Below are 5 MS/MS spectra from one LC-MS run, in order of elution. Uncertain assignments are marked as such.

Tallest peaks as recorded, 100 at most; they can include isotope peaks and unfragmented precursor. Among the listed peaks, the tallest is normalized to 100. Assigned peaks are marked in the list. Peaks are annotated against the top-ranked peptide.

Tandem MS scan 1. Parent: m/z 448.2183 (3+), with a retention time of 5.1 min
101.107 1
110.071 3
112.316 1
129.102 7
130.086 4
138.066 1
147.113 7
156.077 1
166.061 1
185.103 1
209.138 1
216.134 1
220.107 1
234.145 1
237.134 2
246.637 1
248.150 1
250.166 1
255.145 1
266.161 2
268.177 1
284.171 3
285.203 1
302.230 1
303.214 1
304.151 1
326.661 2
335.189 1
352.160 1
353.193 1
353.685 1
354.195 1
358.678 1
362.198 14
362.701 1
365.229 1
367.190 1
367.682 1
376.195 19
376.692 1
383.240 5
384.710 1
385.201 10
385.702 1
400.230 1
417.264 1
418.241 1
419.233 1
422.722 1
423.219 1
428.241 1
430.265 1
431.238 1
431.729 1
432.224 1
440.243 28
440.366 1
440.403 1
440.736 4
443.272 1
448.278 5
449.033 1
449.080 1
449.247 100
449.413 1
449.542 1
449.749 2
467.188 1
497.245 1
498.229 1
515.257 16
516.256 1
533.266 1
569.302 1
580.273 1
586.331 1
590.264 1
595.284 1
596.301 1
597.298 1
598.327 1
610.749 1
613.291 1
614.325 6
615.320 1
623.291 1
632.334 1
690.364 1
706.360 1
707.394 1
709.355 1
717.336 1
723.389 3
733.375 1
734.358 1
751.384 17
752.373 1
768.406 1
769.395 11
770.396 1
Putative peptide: unknown

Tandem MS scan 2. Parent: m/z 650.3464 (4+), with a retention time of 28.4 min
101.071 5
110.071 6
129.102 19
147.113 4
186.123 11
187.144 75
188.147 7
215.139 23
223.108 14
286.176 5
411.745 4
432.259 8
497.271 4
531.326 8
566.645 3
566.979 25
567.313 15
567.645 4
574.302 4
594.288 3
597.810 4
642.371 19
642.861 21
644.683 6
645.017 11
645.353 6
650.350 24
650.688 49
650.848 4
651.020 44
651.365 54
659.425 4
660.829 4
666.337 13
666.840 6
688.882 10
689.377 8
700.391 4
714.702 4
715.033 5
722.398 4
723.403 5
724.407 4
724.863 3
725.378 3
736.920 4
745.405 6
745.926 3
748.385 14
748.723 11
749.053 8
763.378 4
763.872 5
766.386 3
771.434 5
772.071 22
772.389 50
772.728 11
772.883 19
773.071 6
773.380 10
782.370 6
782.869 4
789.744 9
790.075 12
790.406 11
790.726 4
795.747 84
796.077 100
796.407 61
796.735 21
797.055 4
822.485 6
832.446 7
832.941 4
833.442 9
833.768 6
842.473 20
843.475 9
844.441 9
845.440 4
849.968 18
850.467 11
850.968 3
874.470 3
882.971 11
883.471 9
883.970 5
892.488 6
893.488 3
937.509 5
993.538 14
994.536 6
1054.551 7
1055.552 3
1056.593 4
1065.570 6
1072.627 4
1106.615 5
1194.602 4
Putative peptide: no reliable match

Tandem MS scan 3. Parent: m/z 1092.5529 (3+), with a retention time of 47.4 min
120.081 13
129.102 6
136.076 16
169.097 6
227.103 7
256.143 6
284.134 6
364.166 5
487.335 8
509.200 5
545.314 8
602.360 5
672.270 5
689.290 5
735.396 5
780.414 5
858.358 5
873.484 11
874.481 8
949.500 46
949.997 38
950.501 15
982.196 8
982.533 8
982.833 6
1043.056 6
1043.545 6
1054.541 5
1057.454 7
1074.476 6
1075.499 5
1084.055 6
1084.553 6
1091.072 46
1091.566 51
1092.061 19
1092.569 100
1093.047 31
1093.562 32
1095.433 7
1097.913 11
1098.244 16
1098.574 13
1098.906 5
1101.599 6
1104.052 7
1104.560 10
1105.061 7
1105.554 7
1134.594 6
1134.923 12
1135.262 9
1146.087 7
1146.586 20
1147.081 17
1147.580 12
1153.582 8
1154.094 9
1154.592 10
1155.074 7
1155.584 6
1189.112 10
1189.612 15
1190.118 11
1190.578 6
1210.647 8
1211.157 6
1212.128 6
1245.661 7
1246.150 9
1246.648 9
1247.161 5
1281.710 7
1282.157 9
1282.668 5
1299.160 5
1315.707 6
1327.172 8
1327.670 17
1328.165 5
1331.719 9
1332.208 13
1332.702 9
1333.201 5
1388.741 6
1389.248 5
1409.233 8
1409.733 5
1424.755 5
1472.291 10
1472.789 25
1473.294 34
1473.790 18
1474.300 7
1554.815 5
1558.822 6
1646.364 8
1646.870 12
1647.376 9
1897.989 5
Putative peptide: no reliable match

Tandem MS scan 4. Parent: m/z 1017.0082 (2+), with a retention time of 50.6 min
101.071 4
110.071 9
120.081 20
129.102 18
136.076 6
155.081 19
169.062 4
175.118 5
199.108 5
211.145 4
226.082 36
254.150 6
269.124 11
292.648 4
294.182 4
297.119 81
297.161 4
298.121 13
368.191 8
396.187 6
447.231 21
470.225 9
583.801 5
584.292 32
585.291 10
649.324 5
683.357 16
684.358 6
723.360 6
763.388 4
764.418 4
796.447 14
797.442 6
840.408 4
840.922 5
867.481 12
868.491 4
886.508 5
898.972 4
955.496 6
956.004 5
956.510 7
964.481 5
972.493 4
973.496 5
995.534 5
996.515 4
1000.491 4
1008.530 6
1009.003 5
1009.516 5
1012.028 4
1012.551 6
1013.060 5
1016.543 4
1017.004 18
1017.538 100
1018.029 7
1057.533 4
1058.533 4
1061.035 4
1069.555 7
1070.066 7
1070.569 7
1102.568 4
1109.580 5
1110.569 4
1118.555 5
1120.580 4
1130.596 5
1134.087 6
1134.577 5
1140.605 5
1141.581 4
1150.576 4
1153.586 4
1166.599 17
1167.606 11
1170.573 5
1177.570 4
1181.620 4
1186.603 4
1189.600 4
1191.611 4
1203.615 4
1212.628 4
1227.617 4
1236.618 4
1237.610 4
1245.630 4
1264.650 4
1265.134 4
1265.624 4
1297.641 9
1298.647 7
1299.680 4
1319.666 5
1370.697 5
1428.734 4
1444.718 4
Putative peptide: no peptide assigned

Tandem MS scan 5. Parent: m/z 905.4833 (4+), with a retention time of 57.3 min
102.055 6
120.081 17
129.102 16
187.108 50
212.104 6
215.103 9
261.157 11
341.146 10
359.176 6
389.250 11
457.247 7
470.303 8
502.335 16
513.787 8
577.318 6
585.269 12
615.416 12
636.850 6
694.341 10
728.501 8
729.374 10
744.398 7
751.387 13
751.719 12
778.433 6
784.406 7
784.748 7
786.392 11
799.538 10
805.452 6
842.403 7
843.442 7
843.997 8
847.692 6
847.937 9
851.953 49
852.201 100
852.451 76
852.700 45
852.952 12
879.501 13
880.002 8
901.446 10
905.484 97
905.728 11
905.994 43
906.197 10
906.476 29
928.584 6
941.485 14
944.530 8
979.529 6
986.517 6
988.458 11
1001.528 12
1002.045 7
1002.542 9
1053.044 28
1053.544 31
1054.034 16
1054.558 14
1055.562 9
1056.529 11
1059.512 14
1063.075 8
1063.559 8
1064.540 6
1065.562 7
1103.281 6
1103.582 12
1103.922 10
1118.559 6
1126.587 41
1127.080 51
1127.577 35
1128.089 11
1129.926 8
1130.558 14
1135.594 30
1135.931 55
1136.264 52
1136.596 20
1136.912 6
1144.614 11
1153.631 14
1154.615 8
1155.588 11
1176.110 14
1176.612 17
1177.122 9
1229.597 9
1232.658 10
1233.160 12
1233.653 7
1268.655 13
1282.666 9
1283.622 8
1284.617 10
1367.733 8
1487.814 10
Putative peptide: unassigned

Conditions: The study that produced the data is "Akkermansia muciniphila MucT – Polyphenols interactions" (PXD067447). The sample derives from Akkermansia muciniphila ATCC BAA-835. Sample details: strain: MucT (ATCC BAA-835); material: cells; medium: basal medium; treatment: vehicle control; time: 12 h. The protease used was trypsin. These are HCD spectra acquired on Orbitrap Exploris 480.